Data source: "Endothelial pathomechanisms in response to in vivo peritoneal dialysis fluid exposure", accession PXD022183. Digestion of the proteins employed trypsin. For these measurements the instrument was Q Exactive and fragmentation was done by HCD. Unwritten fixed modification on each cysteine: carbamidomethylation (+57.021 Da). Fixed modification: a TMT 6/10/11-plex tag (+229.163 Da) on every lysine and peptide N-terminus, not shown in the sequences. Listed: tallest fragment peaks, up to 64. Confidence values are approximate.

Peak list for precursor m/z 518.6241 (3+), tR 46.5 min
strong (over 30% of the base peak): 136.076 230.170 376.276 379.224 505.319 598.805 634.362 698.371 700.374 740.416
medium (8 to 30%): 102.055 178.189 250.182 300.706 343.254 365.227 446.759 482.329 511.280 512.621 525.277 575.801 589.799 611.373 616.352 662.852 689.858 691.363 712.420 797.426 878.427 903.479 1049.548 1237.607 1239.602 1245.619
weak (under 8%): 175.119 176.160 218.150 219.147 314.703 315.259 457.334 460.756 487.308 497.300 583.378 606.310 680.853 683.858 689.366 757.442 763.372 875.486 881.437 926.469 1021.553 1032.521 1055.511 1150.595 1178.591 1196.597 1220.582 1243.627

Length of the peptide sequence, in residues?
Length: 8 residues.

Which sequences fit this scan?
{"IREEYEEK": "99%"}

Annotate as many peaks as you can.
  505.32 y2
  136.08 Y immonium
  740.42 b4-NH3
  230.17 intact tag
  376.28 y1
  634.36 y3
  379.22 b4 2+
  611.37 b3-NH3
  797.43 y4
  525.28 b6 2+
  589.80 b7 2+
  102.06 E immonium
  616.35 y3-H2O
  482.33 b2-NH3
  903.48 b5-NH3
  250.18 b2 2+
  343.25 b1
  512.62 precursor-H2O 3+
  1049.55 b6
  487.31 y2-H2O
  1032.52 b6-NH3
  926.47 y5
  314.70 b3 2+
  1178.59 b7
  460.76 b5 2+
  1055.51 y6
  1150.60 a7
  757.44 b4
  606.31 y7 2+
  315.26 a1
  1021.55 a6

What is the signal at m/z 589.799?
Peak at m/z 589.799, assigned b7 2+: the first 7 residues (IREEYEE), charge 2+.

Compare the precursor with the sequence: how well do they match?
The calculated m/z comes out at 518.6240, for an error of +0.1 ppm.

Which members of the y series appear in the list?
y1, y2, y3, y4, y5, y6 and y7.